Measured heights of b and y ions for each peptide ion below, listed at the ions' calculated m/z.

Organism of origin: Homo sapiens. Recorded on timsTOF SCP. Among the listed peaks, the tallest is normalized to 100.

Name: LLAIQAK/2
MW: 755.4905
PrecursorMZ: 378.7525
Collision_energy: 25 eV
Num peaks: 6
298.2125 30 b3
346.2085 24 y3
459.2926 40 y4
530.3297 100 y5
539.3552 25 b5
643.4138 30 y6

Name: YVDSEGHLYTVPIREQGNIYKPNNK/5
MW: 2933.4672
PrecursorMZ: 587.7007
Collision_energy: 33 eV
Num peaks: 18
261.1557 15 y2
375.1987 16 y3
382.2085 13 y6 2+
438.7505 33 y7 2+
451.2061 33 b8 2+
472.2514 100 y4
600.3464 28 y5
730.8839 31 y12 2+
763.4097 31 y6
815.9149 49 b14 2+
835.9523 35 y14 2+
876.4938 13 y7
885.4865 24 y15 2+
936.0103 21 y16 2+
1017.5420 37 y17 2+
1029.9976 19 b18 2+
1047.5582 3 y9
1337.6666 25 b23 2+

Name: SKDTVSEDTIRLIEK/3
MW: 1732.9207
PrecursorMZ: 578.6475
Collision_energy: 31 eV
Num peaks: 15
331.1612 63 b3
432.2089 70 b4
436.7818 100 y7 2+
494.2953 72 y8 2+
531.2773 29 b5
602.3326 77 y10 2+
651.8668 73 y11 2+
658.4246 47 y5
673.3515 78 b12 2+
702.3907 88 y12 2+
747.3519 90 b7
759.9041 83 y13 2+
771.5087 66 y6
872.5564 60 y7
987.5833 38 y8

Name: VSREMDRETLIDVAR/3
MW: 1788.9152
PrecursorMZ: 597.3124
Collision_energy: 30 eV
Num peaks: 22
343.2088 82 b3
345.2245 66 y3
437.7136 26 b7 2+
460.2514 48 y4
472.2514 57 b4
502.2349 75 b8 2+
536.8091 64 y9 2+
552.7587 72 b9 2+
573.3355 65 y5
603.2919 41 b5
609.3008 22 b10 2+
659.8428 57 y11 2+
686.4196 36 y6
718.3188 100 b6
723.3563 56 b12 2+
724.3641 68 y12 2+
772.8905 45 b13 2+
787.4672 46 y7
808.4091 60 b14 2+
845.9307 30 y14 2+
916.5098 31 y8
1104.5103 37 b9

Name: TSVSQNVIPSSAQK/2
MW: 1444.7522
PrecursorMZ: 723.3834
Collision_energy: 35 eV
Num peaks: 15
275.1714 88 y2
346.2085 77 y3
375.1874 71 b4
433.2405 66 y4
503.2460 82 b5
520.2725 54 y5
617.2889 40 b6
617.3253 100 y6
716.3574 34 b7
730.4094 77 y7
829.4414 73 b8
829.4778 52 y8
943.5207 7 y9
1158.6113 37 y11
1257.6797 33 y12

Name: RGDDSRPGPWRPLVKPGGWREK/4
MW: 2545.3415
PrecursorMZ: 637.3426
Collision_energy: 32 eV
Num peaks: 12
329.1568 26 b3
344.1621 34 b6 2+
415.2194 33 y7 2+
444.1837 100 b4
531.2158 8 b5
618.3358 20 y4
640.8158 33 b11 2+
732.3787 17 y6
804.9597 26 y13 2+
829.4315 12 y7
930.5232 32 y16 2+
957.5265 11 y8

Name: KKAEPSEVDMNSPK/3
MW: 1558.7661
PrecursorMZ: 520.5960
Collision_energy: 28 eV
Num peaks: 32
244.1656 17 y2
257.1972 13 b2
277.6685 16 b5 2+
321.1845 15 b6 2+
328.2343 7 b3
331.1976 34 y3
346.1576 10 y6 2+
385.7058 32 b7 2+
395.6918 12 y7 2+
435.2400 20 b8 2+
445.2405 42 y4
457.2769 39 b4
460.2131 1 y8 2+
492.7535 14 b9 2+
552.2555 15 y10 2+
554.3297 13 b5
558.2737 6 b10 2+
576.2810 44 y5
615.2952 11 b11 2+
641.3617 39 b6
652.2953 6 y12 2+
658.8112 5 b12 2+
691.3079 95 y6
707.3376 6 b13 2+
716.3428 21 y13 2+
770.4043 100 b7
790.3763 66 y7
869.4727 9 b8
919.4189 20 y8
984.4996 7 b9
1006.4510 11 y9
1103.5038 5 y10

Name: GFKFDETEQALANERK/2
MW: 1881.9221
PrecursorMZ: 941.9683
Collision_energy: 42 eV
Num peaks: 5
480.2605 61 b4
617.3365 67 y5
801.4577 100 y7
825.3777 57 b7
1159.6066 33 y10

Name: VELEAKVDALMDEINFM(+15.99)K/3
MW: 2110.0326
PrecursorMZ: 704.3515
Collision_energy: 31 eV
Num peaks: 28
229.1183 64 b2
294.1482 53 y2
441.2166 39 y3
471.2449 79 b4
478.2584 53 b9 2+
522.2305 54 y8 2+
534.8004 100 b10 2+
542.2820 57 b5
555.2595 48 y4
600.3207 66 b11 2+
657.8341 86 b12 2+
668.3436 45 y5
670.3770 34 b6
721.3387 83 y12 2+
722.3554 50 b13 2+
769.4454 32 b7
785.3862 56 y13 2+
797.3862 42 y6
820.9048 95 y14 2+
885.4260 46 y15 2+
909.4531 74 b16 2+
912.4131 88 y7
941.9681 78 y16 2+
955.5095 31 b9
1006.4894 68 y17 2+
1043.4536 47 y8
1068.5935 35 b10
1556.7876 7 b14

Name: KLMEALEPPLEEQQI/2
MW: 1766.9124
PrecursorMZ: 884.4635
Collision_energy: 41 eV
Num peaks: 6
686.3906 100 b6
815.4332 77 b7
912.4859 67 b8
953.4938 36 y8
1009.5387 94 b9
1122.6228 59 b10